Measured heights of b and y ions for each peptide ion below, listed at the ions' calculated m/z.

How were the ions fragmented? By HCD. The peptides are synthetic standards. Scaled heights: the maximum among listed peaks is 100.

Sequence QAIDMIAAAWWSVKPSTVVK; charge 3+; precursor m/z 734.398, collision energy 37
147.113 34 y1
173.128 6 y3++
200.103 46 b2
246.181 27 y2
313.187 23 b3
428.214 8 b4
446.297 7 y4
533.329 6 y5
559.254 5 b5
565.832 16 y10++
630.382 100 y6
658.872 12 y11++
694.390 7 y12++
758.477 40 y7
765.427 12 y14++
857.545 20 y8
944.578 55 y9
1130.657 42 y10
1316.736 17 y11
1387.773 6 y12

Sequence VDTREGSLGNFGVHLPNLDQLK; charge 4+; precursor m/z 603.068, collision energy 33
147.113 33 y1
215.103 10 b2
260.197 14 y2
388.255 13 y3
414.235 9 y7++
503.282 12 y4
539.306 18 y9++
603.660 13 y17+++
616.366 8 y5
617.351 18 y11++
690.885 26 y12++
717.359 9 b20+++
732.390 33 y20+++
745.348 45 b7
747.907 12 y13++
770.733 47 y21+++
776.418 37 y14++
791.902 9 b15++
827.462 100 y7
915.453 10 b9
940.546 14 y8
1029.496 9 b10
1077.605 12 y9

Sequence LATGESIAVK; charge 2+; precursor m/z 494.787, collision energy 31
147.113 15 y1
185.128 54 b2
246.181 9 y2
286.176 6 b3
317.218 18 y3
343.198 2 b4
352.203 1 y7++
402.727 9 y8++
430.302 5 y4
517.334 18 y5
559.272 7 b6
646.377 15 y6
703.398 48 y7
804.446 100 y8
875.483 35 y9